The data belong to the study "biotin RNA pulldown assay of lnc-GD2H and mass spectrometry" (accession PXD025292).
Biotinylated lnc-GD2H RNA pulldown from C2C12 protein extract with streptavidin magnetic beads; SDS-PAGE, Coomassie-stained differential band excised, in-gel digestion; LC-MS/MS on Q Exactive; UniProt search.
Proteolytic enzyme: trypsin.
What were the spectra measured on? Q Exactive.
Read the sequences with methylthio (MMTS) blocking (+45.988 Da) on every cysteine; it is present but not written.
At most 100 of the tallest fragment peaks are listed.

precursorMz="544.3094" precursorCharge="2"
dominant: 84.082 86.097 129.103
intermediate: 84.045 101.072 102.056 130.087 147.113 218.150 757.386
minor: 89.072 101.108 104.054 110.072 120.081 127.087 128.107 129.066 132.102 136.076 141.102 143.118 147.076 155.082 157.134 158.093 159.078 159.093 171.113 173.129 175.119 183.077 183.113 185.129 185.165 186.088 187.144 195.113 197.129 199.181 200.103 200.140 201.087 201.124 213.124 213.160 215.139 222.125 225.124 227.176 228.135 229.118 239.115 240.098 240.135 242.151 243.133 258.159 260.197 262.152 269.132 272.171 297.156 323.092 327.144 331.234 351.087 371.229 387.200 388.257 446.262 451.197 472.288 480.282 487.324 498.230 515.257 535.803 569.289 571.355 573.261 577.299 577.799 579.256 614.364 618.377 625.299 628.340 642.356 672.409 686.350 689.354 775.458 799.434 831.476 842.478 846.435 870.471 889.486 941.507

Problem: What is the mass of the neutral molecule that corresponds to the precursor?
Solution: In daltons, 1086.604, from (m/z − 1.00728) × 2.

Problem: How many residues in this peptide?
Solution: Residues: 10.

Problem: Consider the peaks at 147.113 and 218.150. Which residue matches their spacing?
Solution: It works out to 71.037, which fits alanine (A) (residue mass 71.037).

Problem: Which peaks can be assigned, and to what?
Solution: 147.11 = y1; 218.15 = y2; 331.23 = y3; 446.26 = y4; 472.29 = y8++; 642.36 = b6; 757.39 = b7; 870.47 = b8; 941.51 = b9; 129.10 = y1-H2O; 130.09 = y1-NH3; 200.14 = y2-H2O; 201.12 = y2-NH3; 614.36 = a6; 842.48 = a8; 84.08 = immonium K-NH3; 86.10 = immonium L/I; 101.11 = immonium K

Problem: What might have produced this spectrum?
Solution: SGRDLIN(+0.98)LAK (99%)

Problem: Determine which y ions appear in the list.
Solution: y1, y2, y3, y4 and y8.

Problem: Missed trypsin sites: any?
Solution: The peptide has 1, after R3.